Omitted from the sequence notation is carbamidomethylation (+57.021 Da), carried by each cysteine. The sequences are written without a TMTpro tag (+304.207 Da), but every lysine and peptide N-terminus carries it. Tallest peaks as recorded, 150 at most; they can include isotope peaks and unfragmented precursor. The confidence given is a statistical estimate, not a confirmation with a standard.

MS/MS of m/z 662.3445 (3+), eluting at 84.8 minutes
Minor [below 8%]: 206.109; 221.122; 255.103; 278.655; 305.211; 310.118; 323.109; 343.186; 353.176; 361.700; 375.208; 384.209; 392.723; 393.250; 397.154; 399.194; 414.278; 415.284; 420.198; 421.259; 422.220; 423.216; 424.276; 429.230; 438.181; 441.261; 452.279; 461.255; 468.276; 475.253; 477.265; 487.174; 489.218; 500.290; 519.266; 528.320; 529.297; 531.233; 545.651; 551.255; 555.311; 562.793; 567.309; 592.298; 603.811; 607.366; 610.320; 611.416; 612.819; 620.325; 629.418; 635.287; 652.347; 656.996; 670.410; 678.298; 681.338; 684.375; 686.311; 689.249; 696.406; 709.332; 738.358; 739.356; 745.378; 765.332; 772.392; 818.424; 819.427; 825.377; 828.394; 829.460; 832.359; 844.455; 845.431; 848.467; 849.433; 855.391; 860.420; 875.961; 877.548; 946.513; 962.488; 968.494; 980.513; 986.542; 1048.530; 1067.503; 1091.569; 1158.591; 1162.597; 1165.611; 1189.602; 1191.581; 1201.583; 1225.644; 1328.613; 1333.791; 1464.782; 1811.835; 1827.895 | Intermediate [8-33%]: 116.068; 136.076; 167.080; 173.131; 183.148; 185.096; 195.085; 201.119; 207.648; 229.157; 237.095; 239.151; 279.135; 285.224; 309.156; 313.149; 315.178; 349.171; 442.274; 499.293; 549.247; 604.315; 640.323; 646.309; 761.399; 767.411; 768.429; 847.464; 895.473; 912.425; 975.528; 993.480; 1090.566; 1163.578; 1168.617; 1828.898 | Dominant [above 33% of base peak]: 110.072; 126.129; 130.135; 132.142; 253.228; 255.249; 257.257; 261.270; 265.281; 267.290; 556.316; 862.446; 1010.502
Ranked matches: {"HGGPNQDLTVLEMNR": "99%"}
Mods: only the fixed ones
Molecular formula: C77[13C]7H138N24[15N]2O27S
Precursor error: -0.2 ppm
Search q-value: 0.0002
Precursor neutral mass: 1984.012 Da
Order not fixed by the main ion series: P4-N5, V10-L11, M13-R15
Annotation:
ion	m/z
imm. H	110.072
reporter ion	126.129
reporter ion	130.135
reporter ion	132.142
b(5)-H2O^2	375.208
b(5)^2	384.209
a(1)	414.278
y(3)	420.198
y(7)-NH3^2	423.216
b(1)	442.274
b(2)	499.293
a(3)	528.320
y(4)-H2O	531.233
y(4)	549.247
b(3)	556.316
b(9)-H2O^2	603.811
b(9)-NH3^2	604.315
b(9)^2	612.819
y(6)	761.399
b(5)	767.411
y(14)^2	772.392
y(7)-NH3	845.431
y(7)	862.446
b(6)	895.473
y(8)	975.528
b(7)-NH3	993.480
b(7)	1010.502
y(9)	1090.566
y(9) isotope	1091.569
y(10)-NH3	1201.583

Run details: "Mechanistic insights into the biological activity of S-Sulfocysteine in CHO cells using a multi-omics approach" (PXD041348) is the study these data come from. Source species: Cricetulus griseus. Recorded for this sample: run type: fraction series; strain: CHO-K1 GS; material: cells; extract: tryptic peptides, high pH reversed-phase fraction; fraction: fraction 2. Digestion of the proteins employed trypsin. What were the spectra measured on? timsTOF Pro.